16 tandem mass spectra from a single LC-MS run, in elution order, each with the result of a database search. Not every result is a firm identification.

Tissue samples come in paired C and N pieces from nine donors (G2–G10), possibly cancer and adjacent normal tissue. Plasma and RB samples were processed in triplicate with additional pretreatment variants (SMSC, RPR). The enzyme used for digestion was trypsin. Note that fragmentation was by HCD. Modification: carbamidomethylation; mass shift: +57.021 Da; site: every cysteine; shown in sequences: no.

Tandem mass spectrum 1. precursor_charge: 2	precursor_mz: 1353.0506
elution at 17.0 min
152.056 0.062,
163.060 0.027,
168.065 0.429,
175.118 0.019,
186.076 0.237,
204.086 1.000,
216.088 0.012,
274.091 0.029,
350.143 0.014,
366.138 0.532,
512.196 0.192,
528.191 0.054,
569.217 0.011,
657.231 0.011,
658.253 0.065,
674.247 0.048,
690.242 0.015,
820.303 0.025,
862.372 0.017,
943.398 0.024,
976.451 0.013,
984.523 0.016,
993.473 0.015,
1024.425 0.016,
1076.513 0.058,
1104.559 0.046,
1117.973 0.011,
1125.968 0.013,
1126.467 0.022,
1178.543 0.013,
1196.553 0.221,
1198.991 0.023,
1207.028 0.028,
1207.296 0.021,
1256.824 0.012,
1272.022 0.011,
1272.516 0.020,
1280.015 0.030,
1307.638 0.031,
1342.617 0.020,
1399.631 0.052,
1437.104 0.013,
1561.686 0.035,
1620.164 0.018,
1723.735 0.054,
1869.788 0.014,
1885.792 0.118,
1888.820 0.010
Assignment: unknown

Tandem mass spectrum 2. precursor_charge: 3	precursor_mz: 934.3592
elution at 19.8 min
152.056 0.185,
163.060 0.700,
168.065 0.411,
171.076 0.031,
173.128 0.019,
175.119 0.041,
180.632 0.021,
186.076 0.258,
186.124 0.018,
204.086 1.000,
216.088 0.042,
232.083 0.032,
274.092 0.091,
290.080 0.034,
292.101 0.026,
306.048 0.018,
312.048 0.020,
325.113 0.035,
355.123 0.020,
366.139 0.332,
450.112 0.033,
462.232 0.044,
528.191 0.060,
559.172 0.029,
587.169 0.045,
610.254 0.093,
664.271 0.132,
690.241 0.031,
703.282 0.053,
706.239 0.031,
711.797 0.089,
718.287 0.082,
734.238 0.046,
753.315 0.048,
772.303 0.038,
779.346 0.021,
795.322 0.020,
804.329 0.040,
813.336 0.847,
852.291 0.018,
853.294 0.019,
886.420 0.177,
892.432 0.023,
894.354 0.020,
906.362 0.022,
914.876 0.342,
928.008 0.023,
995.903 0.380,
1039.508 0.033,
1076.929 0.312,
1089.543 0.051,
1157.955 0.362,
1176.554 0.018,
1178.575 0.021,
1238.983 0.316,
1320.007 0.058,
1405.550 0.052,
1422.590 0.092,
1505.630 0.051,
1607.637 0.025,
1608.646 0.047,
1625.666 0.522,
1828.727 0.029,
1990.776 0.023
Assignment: CECHFLNGTER plus an N-glycan near 1378 Da; its composition is open
Assignment confidence: 90%
Annotated peaks: 175.119: y1; 462.232: y4; 290.080: b2; 450.112: b3; 587.169: b4; 734.238: b5; 559.172: a4; 706.239: a5; 168.065: ox HexNAc-2H2O; 186.076: ox HexNAc-H2O; 204.086: ox HexNAc; 366.139: ox HexHexNAc; 528.191: ox Hex2HexNAc; 610.254: Y2^3; 664.271: Y3^3; 711.797: Y0^2; 718.287: Y4^3; 772.303: Y5^3; 813.336: Y1^2; 914.876: Y2^2; 995.903: Y3^2; 1076.929: Y4^2; 1157.955: Y5^2; 1422.590: Y0; 1625.666: Y1

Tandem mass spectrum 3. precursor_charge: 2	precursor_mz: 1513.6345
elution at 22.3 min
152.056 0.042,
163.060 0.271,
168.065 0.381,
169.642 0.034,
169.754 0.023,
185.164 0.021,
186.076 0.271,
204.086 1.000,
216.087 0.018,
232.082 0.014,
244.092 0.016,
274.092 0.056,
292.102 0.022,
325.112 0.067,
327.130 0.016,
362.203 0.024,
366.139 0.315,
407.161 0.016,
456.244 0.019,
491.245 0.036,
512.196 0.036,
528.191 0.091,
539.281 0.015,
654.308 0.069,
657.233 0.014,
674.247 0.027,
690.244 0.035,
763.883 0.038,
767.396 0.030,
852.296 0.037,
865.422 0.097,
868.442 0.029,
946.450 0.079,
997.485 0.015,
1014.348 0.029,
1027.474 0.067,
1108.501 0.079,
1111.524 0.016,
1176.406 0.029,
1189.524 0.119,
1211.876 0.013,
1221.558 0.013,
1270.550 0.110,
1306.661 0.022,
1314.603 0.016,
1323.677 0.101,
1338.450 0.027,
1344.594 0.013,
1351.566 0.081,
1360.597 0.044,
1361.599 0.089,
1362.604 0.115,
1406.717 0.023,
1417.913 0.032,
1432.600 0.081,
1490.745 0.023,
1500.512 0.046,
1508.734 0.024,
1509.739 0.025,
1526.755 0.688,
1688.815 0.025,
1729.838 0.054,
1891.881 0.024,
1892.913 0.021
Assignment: IVNETLYENTK plus an N-glycan near 1703 Da; its composition is open
Assignment confidence: 90%
Annotated peaks: 362.203: y3; 491.245: y4; 654.308: y5; 767.396: y6; 868.442: y7; 997.485: y8; 1111.524: y9; 456.244: b4; 539.281: b5-H2O; 185.164: a2; 168.065: ox HexNAc-2H2O; 186.076: ox HexNAc-H2O; 204.086: ox HexNAc; 366.139: ox HexHexNAc; 528.191: ox Hex2HexNAc; 763.883: Y1^2; 865.422: Y2^2; 946.450: Y3^2; 1027.474: Y4^2; 1108.501: Y5^2; 1323.677: Y0; 1526.755: Y1; 1729.838: Y2; 1891.881: Y3; 244.092: internal NE

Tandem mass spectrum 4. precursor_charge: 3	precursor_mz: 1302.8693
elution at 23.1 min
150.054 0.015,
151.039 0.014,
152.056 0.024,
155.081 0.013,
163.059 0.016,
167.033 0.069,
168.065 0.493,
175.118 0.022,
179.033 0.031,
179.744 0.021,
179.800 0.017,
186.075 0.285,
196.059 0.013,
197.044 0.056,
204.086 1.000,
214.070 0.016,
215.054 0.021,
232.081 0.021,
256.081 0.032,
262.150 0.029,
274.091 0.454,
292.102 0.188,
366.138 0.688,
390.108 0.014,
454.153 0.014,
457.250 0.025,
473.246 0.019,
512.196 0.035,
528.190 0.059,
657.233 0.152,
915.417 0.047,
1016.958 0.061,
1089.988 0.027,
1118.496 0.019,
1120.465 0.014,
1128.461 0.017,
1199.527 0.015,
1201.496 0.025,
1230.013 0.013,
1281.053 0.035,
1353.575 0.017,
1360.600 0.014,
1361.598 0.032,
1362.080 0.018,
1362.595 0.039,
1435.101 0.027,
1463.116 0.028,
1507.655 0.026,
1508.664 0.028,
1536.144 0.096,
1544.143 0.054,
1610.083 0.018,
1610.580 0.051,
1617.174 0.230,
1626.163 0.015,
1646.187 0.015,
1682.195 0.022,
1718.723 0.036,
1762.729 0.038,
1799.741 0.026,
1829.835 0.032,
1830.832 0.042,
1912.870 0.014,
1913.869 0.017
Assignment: unidentified

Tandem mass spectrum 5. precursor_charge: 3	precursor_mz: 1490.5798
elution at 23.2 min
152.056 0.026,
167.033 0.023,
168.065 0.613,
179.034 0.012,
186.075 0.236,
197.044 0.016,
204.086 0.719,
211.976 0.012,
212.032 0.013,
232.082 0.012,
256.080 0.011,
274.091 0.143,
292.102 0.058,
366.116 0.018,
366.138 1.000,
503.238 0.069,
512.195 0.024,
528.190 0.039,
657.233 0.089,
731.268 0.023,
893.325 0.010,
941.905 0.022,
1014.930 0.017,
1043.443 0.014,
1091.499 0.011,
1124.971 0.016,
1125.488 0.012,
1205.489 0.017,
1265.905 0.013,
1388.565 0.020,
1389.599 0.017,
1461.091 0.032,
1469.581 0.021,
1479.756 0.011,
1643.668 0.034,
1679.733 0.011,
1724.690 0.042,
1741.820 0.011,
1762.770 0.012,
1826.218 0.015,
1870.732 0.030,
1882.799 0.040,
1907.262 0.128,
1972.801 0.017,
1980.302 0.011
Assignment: unidentified

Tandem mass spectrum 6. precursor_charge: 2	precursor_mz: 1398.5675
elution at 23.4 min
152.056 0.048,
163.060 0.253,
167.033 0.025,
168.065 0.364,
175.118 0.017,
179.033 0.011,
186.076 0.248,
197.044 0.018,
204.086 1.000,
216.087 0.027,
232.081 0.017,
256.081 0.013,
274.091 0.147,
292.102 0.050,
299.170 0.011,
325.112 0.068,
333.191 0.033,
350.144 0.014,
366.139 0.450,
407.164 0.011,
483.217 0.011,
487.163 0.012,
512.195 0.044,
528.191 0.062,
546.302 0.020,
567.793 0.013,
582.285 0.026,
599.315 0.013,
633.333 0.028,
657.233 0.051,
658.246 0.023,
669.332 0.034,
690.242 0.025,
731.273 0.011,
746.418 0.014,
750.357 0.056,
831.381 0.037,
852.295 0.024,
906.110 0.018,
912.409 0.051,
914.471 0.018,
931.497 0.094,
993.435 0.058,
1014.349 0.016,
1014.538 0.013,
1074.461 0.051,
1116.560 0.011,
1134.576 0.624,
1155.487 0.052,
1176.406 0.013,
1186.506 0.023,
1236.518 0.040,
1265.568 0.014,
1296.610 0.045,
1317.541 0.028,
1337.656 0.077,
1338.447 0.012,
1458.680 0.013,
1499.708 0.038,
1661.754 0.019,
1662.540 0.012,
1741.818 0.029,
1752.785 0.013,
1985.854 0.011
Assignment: ANLSGGVWK with an N-glycan of about 1865 Da, composition not settled
Assignment confidence: 90%
Annotated peaks: 333.191: y2; 546.302: y5; 633.333: y6; 746.418: y7; 299.170: b3; 599.315: b7; 483.217: b6-NH3; 582.285: b7-NH3; 168.065: ox HexNAc-2H2O; 186.076: ox HexNAc-H2O; 204.086: ox HexNAc; 366.139: ox HexHexNAc; 528.191: ox Hex2HexNAc; 567.793: Y1^2; 669.332: Y2^2; 750.357: Y3^2; 831.381: Y4^2; 912.409: Y5^2; 931.497: Y0; 1134.576: Y1; 1337.656: Y2; 1499.708: Y3; 1661.754: Y4

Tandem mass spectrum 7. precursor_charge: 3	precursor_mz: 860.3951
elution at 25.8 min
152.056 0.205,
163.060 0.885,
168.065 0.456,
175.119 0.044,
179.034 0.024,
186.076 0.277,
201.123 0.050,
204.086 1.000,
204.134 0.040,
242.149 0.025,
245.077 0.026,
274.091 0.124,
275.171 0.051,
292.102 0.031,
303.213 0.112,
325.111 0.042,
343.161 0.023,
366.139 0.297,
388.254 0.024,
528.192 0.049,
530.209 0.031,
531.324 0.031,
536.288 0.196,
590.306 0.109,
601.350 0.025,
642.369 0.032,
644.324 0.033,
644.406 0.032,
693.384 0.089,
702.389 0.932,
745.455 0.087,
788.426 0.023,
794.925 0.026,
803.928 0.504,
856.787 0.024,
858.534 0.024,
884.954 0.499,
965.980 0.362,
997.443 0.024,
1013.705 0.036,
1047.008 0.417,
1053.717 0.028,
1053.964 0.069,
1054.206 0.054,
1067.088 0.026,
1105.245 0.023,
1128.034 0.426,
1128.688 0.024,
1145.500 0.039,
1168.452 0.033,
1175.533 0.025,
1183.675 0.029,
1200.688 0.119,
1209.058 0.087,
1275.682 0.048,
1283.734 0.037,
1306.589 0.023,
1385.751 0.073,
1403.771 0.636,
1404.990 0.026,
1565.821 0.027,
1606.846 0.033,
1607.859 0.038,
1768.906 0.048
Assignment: EVNITIIDRK carrying about 1378 Da of N-glycan of unsettled composition
Assignment confidence: 90%
Annotated peaks: 303.213: y2; 531.324: y4; 644.406: y5; 745.455: y6; 858.534: y7; 343.161: b3; 201.123: a2; 168.065: ox HexNAc-2H2O; 186.076: ox HexNAc-H2O; 204.086: ox HexNAc; 366.139: ox HexHexNAc; 528.192: ox Hex2HexNAc; 536.288: Y2^3; 590.306: Y3^3; 644.324: Y4^3; 702.389: Y1^2; 803.928: Y2^2; 884.954: Y3^2; 965.980: Y4^2; 1047.008: Y5^2; 1200.688: Y0; 1403.771: Y1; 1606.846: Y2; 1768.906: Y3; 1607.859: Y2 13C

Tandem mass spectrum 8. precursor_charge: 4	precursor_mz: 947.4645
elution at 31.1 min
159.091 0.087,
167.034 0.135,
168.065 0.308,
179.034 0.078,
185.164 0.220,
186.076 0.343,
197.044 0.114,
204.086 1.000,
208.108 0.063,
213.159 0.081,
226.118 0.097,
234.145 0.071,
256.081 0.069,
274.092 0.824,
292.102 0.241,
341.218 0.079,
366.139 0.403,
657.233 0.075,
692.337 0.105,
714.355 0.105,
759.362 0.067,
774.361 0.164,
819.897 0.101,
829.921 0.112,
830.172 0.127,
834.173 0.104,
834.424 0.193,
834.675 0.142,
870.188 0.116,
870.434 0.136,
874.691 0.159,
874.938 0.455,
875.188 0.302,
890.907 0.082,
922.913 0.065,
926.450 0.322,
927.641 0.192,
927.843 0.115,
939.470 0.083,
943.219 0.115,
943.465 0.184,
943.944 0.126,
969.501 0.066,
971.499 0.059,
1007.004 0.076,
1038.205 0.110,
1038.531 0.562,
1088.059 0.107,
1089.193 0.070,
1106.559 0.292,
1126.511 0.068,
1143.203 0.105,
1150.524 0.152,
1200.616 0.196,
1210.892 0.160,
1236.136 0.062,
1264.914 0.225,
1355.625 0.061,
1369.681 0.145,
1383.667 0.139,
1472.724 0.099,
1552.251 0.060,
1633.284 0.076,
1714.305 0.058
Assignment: no confident match

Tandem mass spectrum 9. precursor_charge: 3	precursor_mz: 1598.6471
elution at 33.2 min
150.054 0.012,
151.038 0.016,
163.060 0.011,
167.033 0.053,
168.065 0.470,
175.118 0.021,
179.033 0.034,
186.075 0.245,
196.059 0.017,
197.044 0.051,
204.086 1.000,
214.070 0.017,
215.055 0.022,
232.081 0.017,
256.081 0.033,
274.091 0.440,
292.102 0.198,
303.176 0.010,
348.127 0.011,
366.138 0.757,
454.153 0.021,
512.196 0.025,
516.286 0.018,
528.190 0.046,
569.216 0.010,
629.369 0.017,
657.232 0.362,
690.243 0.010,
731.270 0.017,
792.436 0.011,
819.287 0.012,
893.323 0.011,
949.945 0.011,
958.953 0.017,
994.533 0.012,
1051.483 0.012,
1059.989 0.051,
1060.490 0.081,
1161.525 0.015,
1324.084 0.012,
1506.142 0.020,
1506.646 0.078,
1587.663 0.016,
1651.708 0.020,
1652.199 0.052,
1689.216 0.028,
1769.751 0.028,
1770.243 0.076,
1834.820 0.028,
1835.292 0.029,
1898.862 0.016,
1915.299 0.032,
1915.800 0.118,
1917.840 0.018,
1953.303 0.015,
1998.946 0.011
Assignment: QDQCIYN[+2878.0154]TTYLNVQR
Assignment confidence: 90%
Calculated mass: 4792.9048 Da; Bonds covered: 6 of 14
Annotated peaks: 175.118: y1; 303.176: y2; 516.286: y4; 629.369: y5; 792.436: y6; 994.533: y8; 168.065: ox HexNAc-2H2O; 186.075: ox HexNAc-H2O; 204.086: ox HexNAc; 274.091: ox NeuAc-H2O; 292.102: ox NeuAc; 366.138: ox HexHexNAc; 512.196: ox HexHexNAcFuc; 528.190: ox Hex2HexNAc; 657.232: ox HexHexNAcNeuAc; 1059.989: Y1^2; 1161.525: Y2^2; 1060.490: Y1^2 13C

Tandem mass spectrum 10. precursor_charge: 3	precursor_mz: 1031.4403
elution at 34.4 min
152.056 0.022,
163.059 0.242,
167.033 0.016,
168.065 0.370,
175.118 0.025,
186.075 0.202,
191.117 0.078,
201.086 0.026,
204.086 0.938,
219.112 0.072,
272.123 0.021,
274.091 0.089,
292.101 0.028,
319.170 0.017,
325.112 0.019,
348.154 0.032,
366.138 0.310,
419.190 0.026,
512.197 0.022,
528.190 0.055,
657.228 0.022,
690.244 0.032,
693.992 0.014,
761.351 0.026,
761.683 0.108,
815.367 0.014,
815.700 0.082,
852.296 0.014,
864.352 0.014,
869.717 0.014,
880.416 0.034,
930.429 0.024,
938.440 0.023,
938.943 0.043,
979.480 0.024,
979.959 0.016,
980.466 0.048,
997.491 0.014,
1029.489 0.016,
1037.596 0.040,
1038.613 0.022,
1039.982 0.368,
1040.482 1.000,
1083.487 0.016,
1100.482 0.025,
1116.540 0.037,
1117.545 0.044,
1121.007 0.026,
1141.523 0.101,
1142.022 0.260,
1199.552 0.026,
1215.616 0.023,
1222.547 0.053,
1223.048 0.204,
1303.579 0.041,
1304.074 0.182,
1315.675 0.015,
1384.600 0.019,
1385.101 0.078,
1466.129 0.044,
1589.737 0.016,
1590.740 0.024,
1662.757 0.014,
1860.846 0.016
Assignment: FAEAACDVVHVMLNGSR plus an N-glycan near 1216 Da; its composition is open
Assignment confidence: 90%
Annotated peaks: 175.118: y1; 319.170: y3; 219.112: b2; 348.154: b3; 419.190: b4; 864.352: b8; 1100.482: b10; 1199.552: b11; 191.117: a2; 168.065: ox HexNAc-2H2O; 186.075: ox HexNAc-H2O; 204.086: ox HexNAc; 366.138: ox HexHexNAc; 528.190: ox Hex2HexNAc; 761.351: Y2^3; 815.367: Y3^3; 938.440: Y0^2; 1039.982: Y1^2; 1141.523: Y2^2; 1222.547: Y3^2; 1303.579: Y4^2; 1384.600: Y5^2; 201.086: internal AE; 272.123: internal AEA; 938.943: Y0^2 13C; 1142.022: Y2^2 13C

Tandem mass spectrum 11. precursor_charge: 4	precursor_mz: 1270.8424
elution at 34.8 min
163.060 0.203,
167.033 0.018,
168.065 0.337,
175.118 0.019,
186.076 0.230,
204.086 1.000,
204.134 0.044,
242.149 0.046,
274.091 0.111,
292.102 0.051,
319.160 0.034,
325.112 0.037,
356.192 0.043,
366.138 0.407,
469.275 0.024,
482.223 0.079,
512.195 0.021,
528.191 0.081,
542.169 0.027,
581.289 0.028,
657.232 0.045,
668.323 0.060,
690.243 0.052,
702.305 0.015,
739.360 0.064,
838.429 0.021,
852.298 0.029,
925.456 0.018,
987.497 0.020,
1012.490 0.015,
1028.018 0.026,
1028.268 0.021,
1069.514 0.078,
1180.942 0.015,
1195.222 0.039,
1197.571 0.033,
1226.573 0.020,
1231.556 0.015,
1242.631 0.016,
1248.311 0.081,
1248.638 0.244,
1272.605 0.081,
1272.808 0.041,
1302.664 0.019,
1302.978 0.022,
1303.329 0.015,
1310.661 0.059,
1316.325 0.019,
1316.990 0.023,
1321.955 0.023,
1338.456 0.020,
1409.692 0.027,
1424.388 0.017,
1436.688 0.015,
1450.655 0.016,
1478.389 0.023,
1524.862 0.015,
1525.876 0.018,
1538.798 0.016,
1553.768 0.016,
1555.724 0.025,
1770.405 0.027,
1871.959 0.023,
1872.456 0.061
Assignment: IQNILSEKPTVTTVYANNGSVLQGSSVASVYDGK carrying about 1541 Da of N-glycan of unsettled composition
Assignment confidence: 90%
Annotated peaks: 204.134: y2; 319.160: y3; 482.223: y4; 581.289: y5; 668.323: y6; 739.360: y7; 838.429: y8; 925.456: y9; 1012.490: y10; 1069.514: y11; 1197.571: y12; 1310.661: y13; 1553.768: y16; 242.149: b2; 356.192: b3; 469.275: b4; 1524.862: b14; 168.065: ox HexNAc-2H2O; 186.076: ox HexNAc-H2O; 204.086: ox HexNAc; 366.138: ox HexHexNAc; 528.191: ox Hex2HexNAc; 1248.311: Y1^3; 1770.405: Y0^2; 1871.959: Y1^2; 1248.638: Y1^3 13C; 1525.876: b14 13C; 1872.456: Y1^2 13C

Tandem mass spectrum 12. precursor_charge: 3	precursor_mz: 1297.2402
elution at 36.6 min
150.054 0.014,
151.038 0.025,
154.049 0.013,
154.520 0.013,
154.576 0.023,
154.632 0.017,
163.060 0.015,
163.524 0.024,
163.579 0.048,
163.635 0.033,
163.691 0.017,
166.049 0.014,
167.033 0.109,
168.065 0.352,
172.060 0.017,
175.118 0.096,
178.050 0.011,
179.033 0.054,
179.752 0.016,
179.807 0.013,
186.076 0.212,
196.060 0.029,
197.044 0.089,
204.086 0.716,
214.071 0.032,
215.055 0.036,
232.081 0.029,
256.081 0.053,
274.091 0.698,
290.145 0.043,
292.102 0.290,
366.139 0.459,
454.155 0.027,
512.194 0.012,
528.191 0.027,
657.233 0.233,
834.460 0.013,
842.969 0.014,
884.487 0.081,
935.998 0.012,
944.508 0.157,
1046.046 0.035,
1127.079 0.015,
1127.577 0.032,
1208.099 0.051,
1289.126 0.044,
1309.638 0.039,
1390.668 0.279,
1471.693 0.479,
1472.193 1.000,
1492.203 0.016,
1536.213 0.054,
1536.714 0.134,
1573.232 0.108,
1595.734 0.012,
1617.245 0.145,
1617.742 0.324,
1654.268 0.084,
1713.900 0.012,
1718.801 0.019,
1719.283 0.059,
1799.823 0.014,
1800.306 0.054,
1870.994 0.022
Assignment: none found

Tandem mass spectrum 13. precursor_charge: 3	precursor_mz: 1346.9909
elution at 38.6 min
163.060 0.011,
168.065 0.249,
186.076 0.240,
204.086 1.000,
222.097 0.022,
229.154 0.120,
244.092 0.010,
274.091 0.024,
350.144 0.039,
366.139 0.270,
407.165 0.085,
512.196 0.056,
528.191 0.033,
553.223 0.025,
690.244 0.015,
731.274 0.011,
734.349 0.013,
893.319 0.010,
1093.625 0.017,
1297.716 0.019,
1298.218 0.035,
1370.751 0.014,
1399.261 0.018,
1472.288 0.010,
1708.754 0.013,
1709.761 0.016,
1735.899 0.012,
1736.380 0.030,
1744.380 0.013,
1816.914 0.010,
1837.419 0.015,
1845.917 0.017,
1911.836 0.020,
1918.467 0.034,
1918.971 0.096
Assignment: no peptide assigned

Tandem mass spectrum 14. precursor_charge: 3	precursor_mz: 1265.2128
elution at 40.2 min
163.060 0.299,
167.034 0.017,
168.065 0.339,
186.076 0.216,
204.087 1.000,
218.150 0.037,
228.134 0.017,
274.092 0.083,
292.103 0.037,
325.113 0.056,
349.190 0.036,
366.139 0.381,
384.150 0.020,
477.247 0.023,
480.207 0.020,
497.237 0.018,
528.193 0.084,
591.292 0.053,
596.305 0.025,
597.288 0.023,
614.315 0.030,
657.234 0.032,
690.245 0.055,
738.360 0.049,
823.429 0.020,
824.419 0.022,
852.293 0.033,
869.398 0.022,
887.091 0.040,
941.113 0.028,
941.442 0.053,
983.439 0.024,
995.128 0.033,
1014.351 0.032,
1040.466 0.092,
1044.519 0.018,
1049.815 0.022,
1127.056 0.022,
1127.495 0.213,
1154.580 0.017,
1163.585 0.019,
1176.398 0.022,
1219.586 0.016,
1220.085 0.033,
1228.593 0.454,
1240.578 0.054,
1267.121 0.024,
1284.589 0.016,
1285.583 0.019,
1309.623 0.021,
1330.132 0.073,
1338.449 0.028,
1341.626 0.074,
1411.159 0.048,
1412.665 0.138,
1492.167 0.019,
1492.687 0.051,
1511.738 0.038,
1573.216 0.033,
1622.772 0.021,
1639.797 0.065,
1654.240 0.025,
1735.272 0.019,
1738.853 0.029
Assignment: ENGTLVQVATISGNMFNQMAK carrying about 1541 Da of N-glycan of unsettled composition
Assignment confidence: 90%
Annotated peaks: 218.150: y2; 349.190: y3; 477.247: y4; 591.292: y5; 738.360: y6; 869.398: y7; 983.439: y8; 1040.466: y9; 1127.495: y10; 1240.578: y11; 1341.626: y12; 1412.665: y13; 1511.738: y14; 1639.797: y15; 1738.853: y16; 614.315: b6; 1622.772: y15-NH3; 384.150: b4-H2O; 497.237: b5-H2O; 596.305: b6-H2O; 597.288: b6-NH3; 823.429: b8-H2O; 824.419: b8-NH3; 168.065: ox HexNAc-2H2O; 186.076: ox HexNAc-H2O; 204.087: ox HexNAc; 366.139: ox HexHexNAc; 528.193: ox Hex2HexNAc; 887.091: Y2^3; 941.113: Y3^3; 995.128: Y4^3; 1127.056: Y0^2; 1228.593: Y1^2; 1330.132: Y2^2; 1411.159: Y3^2; 1573.216: Y5^2; 228.134: internal VQ; 941.442: Y3^3 13C

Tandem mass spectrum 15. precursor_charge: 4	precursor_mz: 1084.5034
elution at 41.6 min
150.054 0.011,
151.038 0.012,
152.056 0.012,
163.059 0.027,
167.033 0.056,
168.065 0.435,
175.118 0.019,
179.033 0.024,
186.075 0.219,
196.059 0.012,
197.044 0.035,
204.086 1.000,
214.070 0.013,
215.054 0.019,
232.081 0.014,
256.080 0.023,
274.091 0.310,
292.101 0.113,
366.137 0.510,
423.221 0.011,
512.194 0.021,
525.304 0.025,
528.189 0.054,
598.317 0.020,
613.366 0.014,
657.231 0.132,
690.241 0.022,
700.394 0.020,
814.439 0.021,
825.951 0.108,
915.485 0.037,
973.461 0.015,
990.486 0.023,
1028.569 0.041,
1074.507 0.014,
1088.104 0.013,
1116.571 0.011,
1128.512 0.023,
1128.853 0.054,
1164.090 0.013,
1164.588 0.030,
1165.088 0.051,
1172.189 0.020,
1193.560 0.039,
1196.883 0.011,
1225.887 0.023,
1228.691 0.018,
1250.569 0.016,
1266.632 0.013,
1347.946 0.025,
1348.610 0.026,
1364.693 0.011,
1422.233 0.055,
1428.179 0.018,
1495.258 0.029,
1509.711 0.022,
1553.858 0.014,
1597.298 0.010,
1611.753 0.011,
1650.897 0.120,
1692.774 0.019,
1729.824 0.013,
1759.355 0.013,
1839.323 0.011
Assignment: SN[+1694.6027]YTPITNVPPEVTVLTNSPVELR
Assignment confidence: 90%
Calculated mass: 4333.9834 Da; Bonds covered: 10 of 23
Annotated peaks: 175.118: y1; 613.366: y5; 700.394: y6; 814.439: y7; 915.485: y8; 1028.569: y9; 1228.691: y11; 1553.858: y14; 1650.897: y15; 825.951: y15^2; 1088.104: y20^2; 990.486: b9; 973.461: b9-NH3; 168.065: ox HexNAc-2H2O; 186.075: ox HexNAc-H2O; 204.086: ox HexNAc; 274.091: ox NeuAc-H2O; 292.101: ox NeuAc; 366.137: ox HexHexNAc; 512.194: ox HexHexNAcFuc; 528.189: ox Hex2HexNAc; 657.231: ox HexHexNAcNeuAc; 1422.233: Y1^2; 1495.258: Y1+Fuc^2; 423.221: internal VPPE; 525.304: internal PITNV

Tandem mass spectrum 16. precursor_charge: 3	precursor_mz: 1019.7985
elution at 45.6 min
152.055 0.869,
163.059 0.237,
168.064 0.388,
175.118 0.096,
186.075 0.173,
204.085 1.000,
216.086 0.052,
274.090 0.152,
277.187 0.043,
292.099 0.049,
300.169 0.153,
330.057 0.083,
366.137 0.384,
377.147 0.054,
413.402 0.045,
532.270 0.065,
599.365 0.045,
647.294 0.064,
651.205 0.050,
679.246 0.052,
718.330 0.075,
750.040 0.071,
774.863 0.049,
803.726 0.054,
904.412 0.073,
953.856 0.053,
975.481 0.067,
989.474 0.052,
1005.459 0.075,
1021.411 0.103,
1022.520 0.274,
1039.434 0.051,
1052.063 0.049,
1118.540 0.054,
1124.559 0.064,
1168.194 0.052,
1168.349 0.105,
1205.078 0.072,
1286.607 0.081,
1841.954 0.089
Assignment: LWLPVNLTWADLEDR with an N-glycan of about 1216 Da, composition not settled
Assignment confidence: 90%
Annotated peaks: 175.118: y1; 532.270: y4; 647.294: y5; 718.330: y6; 904.412: y7; 1005.459: y8; 1118.540: y9; 300.169: b2; 168.064: ox HexNAc-2H2O; 186.075: ox HexNAc-H2O; 204.085: ox HexNAc; 366.137: ox HexHexNAc; 803.726: Y3^3; 1022.520: Y1^2; 1205.078: Y3^2